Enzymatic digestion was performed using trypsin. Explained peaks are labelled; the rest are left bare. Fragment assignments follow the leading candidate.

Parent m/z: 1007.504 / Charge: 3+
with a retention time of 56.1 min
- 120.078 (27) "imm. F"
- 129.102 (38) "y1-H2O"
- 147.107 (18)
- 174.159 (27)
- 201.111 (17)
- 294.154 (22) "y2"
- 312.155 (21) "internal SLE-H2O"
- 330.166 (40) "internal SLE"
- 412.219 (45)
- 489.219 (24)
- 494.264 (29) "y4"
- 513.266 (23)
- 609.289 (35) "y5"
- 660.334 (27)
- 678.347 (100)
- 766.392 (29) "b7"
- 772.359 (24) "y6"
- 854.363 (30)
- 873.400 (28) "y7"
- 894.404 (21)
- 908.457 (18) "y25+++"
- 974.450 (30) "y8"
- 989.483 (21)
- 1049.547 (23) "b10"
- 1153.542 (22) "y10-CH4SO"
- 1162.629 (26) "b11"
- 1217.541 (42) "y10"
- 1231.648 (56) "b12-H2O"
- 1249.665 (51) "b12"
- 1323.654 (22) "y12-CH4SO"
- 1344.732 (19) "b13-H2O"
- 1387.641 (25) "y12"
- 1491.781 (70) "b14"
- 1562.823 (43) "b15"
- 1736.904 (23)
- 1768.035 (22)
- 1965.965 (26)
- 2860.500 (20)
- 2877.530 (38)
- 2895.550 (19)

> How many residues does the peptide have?
28 residues in total.

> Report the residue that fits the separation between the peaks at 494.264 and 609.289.
A residue mass of 115.027, that of asparagine (N) with deamidation, matches the observed gap of 115.025.

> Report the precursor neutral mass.
With 1.00728 as the proton mass, (m/z − 1.00728) × 3 = 3019.490 Da.

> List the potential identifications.
APEALFHPSVLSLEAAGIDQTTYN[+0.9840]SIM[+15.9949]K (confidence 0.99)